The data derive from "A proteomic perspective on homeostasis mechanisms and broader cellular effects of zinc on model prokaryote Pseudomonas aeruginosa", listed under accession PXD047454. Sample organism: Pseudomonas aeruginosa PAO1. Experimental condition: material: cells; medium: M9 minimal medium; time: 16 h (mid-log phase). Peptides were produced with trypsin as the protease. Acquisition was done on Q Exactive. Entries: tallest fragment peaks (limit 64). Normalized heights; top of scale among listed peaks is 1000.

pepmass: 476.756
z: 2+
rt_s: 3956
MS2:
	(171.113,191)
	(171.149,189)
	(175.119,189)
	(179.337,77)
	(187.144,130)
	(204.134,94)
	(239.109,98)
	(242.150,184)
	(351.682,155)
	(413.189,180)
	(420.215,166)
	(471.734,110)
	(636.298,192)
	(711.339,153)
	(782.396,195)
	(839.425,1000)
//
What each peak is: {"y2 +GK": 204.134, "y8": 782.396, "y9 +G": 839.425, "y9 2+": 420.215, "b2 +LG": 171.113, "b3 +A": 242.150, "b7": 636.298}
Sequence: LGAASVDLGK plus a sodium ion in place of a proton (+21.982 Da), site not determined
Assignment confidence: very likely
Source protein: Glyceraldehyde-3-phosphate dehydrogenase-like protein (gap2, Q02PG5)
Location: 65-74
Species: Pseudomonas aeruginosa
Neutral mass: 951.497 Da